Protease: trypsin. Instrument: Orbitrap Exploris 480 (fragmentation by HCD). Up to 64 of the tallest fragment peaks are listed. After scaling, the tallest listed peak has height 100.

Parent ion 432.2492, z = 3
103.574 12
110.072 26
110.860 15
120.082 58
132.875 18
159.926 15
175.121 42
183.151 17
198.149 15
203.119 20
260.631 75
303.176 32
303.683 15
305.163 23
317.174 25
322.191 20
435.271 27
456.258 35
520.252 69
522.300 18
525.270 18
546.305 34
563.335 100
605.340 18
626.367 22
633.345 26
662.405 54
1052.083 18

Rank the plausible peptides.
PLGHDLVQLFR
Posterior probability: 99%

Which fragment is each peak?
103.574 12 none
110.072 26 Imm-H
110.860 15 none
120.082 58 Imm-F
132.875 18 none
159.926 15 none
175.121 42 y1
183.151 17 a2
198.149 15 none
203.119 20 b4^2+
260.631 75 b5^2+
303.176 32 none
303.683 15 none
305.163 23 y2-NH3
317.174 25 b6^2+
322.191 20 y2
435.271 27 y3
456.258 35 none
520.252 69 b5
522.300 18 none
525.270 18 none
546.305 34 y4-NH3
563.335 100 y4
605.340 18 none
626.367 22 none
633.345 26 b6
662.405 54 y5
1052.083 18 none